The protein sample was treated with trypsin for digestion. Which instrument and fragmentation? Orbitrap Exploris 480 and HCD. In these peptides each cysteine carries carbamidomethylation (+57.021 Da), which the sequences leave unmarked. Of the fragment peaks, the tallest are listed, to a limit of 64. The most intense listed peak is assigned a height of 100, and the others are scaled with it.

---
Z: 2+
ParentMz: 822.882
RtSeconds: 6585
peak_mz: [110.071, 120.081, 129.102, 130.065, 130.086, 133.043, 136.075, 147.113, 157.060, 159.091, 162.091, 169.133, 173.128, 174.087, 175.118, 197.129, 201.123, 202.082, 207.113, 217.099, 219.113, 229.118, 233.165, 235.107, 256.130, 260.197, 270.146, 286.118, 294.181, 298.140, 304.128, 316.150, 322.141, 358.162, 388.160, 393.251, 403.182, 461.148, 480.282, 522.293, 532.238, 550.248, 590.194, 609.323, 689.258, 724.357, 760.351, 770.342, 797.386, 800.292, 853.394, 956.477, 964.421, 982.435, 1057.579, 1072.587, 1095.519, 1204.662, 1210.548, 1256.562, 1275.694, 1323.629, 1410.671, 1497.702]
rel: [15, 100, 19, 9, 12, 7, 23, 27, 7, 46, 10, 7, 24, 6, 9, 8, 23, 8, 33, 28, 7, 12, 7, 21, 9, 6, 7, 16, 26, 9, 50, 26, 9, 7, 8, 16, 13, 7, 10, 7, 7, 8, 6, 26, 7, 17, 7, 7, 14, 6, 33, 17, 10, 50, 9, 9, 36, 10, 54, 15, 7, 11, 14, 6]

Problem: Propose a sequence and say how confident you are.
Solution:
  FSSLDLEEDSEVFK (prob. 99%)

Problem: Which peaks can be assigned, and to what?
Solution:
m/z 120.08: immonium F
m/z 1210.55: y10
m/z 304.13: b3-H2O
m/z 982.44: y8
m/z 1095.52: y9
m/z 207.11: a2
m/z 853.39: y7
m/z 217.10: b2-H2O
m/z 147.11: y1
m/z 316.15: int SLD
m/z 294.18: y2
m/z 609.32: y5
m/z 173.13: int SL-CO
m/z 201.12: int SL
m/z 235.11: b2
m/z 129.10: y1-H2O
m/z 724.36: y6
m/z 393.25: y3
m/z 1410.67: y12
m/z 403.18: int SSLD
m/z 229.12: int LD
m/z 130.09: y1-NH3
m/z 1323.63: y11
m/z 964.42: y8-H2O
m/z 322.14: b3
m/z 298.14: int SLD-H2O
m/z 550.25: b5
m/z 358.16: int DLE
m/z 522.29: y4
m/z 532.24: b5-H2O
m/z 461.15: int EEDS
m/z 1497.70: y13
Another precursor seems to contribute: NSWGSEWGMEGYIK (2+, m/z 822.36): b2 202.08, y2 260.20, b3 388.16, y4 480.28, y7 797.39, y11 1256.56